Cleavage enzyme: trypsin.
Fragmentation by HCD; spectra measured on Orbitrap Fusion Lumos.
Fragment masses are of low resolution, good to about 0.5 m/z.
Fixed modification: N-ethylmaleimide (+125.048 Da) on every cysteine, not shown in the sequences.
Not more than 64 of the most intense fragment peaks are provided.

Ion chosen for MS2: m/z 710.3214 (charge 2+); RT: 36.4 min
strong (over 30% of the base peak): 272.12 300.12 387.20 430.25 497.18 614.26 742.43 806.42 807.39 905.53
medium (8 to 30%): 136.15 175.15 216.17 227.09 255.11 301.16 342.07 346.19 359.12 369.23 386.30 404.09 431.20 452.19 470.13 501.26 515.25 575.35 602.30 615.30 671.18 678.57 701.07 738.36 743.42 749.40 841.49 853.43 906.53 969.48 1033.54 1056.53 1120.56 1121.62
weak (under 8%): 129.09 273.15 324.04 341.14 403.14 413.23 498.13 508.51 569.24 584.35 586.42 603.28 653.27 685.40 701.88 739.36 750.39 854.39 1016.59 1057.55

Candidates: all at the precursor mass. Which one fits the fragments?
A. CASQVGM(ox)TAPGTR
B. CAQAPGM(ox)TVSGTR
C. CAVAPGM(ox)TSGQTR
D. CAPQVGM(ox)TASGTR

The peptide is CASQVGM(ox)TAPGTR (A).

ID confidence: secure
Peak annotations:
ion	m/z
y4	430.25
y8	806.42
b2	300.12
y9	905.53
b4-H2O	497.18
y8+i	807.39
b3	387.20
b5	614.26
a2	272.12
y6	602.30
b3-H2O	369.23
b4	515.25
y5	501.26
y11	1120.56
y4+i	431.20
y10	1033.54
b6	671.18
b5+i	615.30
y7	749.40
y1	175.15
y9+i	906.53
a3	359.12
y11+i	1121.62
a5	586.42
y6-H2O	584.35
b6-H2O	653.27
y4-NH3	413.23
y10-NH3	1016.59
y7+i	750.39
y6+i	603.28